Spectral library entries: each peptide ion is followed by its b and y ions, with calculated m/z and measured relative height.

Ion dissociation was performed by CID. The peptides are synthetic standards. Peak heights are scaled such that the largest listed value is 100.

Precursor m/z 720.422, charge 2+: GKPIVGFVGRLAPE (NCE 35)
1292.7838 / 3 b13
1254.7205 / 27 y12
1195.7310 / 100 b12
1157.6677 / 2 y11
1124.6938 / 9 b11
1044.5836 / 20 y10
1011.6098 / 23 b10
945.5153 / 50 y9
888.4938 / 13 y8
855.5087 / 4 b9
798.4872 / 11 b8
741.4254 / 9 y7
699.4188 / 10 b7
691.9114 / 4 y13++
646.8955 / 39 b13++
642.3569 / 22 y6
627.8639 / 27 y12++
598.3691 / 75 b12++
585.3355 / 7 y5
579.3375 / 3 y11++
562.8506 / 12 b11++
552.3504 / 5 b6
522.7955 / 2 y10++
506.3085 / 14 b10++
495.3289 / 12 b5
429.2344 / 4 y4
396.2605 / 2 b4
371.2163 / 1 y7++
316.1503 / 4 y3
283.1765 / 1 b3
245.1132 / 41 y2

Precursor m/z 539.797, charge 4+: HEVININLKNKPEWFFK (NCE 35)
1095.5621 / 2 y8
981.5193 / 1 y7
933.5153 / 6 b8
931.9992 / 3 b15++
896.0012 / 3 y14++
858.4650 / 1 b14++
853.4243 / 30 y6
839.4592 / 11 y13++
820.4312 / 9 b7
782.4377 / 61 y12++
765.4254 / 4 b13++
756.3715 / 5 y5
725.8957 / 43 y11++
706.3882 / 41 b6
700.9041 / 11 b12++
673.7069 / 9 y16+++
652.3777 / 7 b11++
630.6927 / 6 y15+++
627.3289 / 15 y4
621.6686 / 3 b15+++
612.3322 / 4 y9++
597.6699 / 4 y14+++
593.3042 / 22 b5
588.3302 / 7 b10++
572.6458 / 2 b14+++
559.9752 / 20 y13+++
548.2847 / 24 y8++
531.3087 / 53 b9++
521.9609 / 52 y12+++
510.6193 / 10 b13+++
491.2633 / 10 y7++
484.2662 / 76 y11+++
479.2613 / 100 b4
467.2613 / 7 b8++
446.2519 / 12 y10+++
441.2496 / 13 y3
435.2542 / 3 b11+++
427.2158 / 29 y6++
410.7192 / 6 b7++
408.5573 / 7 y9+++
392.5559 / 4 b10+++
378.6894 / 1 y5++
366.1772 / 18 b3
354.5416 / 4 b9+++
353.6978 / 4 b6++
327.8446 / 2 y7+++
314.1681 / 4 y4++
297.1557 / 4 b5++
294.1812 / 7 y2
267.1088 / 8 b2
240.1343 / 4 b4++
221.1284 / 2 y3++
183.5922 / 2 b3++

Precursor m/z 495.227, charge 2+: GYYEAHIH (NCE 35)
834.3781 / 15 b7
769.3628 / 71 y6
721.2940 / 8 b6
606.2994 / 48 y5
584.2351 / 4 b5
513.1980 / 5 b4
477.2568 / 59 y4
466.7167 / 10 y7++
406.2197 / 19 y3
385.1850 / 100 y6++
384.1554 / 12 b3
269.1608 / 8 y2
221.0921 / 14 b2
156.0768 / 7 y1

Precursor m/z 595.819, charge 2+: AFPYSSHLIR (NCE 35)
972.5261 / 9 y8
875.4734 / 2 y7
712.4100 / 4 y6
625.3780 / 1 y5
560.3009 / 2 y9++
538.3460 / 1 y4
486.7667 / 100 y8++

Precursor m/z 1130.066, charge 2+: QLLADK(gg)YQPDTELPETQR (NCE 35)
1904.8984 / 1 y15
1833.8613 / 2 y14
1718.8344 / 6 y13
1629.8119 / 9 b13
1516.7278 / 3 b12
1476.6965 / 14 y12
1313.6332 / 17 y11
1286.6376 / 2 b10
1185.5746 / 100 y10
1088.5219 / 3 y9
1074.5579 / 12 b8
1009.4949 / 2 y16++
973.4949 / 22 y8
952.9529 / 6 y15++
946.4993 / 6 b7
928.4573 / 3 b15++
917.4343 / 2 y14++
872.4472 / 7 y7
859.9208 / 6 y13++
783.4359 / 2 b6
743.4046 / 23 y6
630.3206 / 68 y5
541.2980 / 2 b5
533.2678 / 1 y4
404.2252 / 5 y3